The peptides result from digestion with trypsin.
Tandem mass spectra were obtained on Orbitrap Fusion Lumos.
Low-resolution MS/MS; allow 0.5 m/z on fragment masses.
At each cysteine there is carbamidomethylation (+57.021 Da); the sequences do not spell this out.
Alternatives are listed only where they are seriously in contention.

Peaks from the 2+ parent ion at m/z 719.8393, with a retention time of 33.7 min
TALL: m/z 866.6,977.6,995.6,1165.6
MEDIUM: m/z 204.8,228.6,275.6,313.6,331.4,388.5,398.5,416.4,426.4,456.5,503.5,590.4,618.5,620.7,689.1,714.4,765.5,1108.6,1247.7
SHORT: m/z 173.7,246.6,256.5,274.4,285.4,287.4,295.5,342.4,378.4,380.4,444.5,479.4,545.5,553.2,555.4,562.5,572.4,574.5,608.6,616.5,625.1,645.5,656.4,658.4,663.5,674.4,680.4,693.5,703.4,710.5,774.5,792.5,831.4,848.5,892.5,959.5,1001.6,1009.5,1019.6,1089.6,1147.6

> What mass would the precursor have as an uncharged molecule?
Mass (neutral) 1437.664 Da, computed as (m/z − 1.00728) × 2.

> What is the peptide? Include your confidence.
#1 DGTGIETFDDLAGK | near certain, 99%

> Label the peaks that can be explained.
b3: 274.4
y3: 275.6
b4: 331.4
y4: 388.5
a5: 416.4
b5-H2O: 426.4
b5: 444.5
y5: 503.5
a6: 545.5
b6-H2O: 555.4
y6: 618.5
b7-H2O: 656.4
b7: 674.4
y7: 765.5
y8-H2O: 848.5
y8: 866.6
y9-H2O: 977.6
y9: 995.6
y10: 1108.6
y11: 1165.6

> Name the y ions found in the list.
y3, y4, y5, y6, y7, y8, y9, y10 and y11.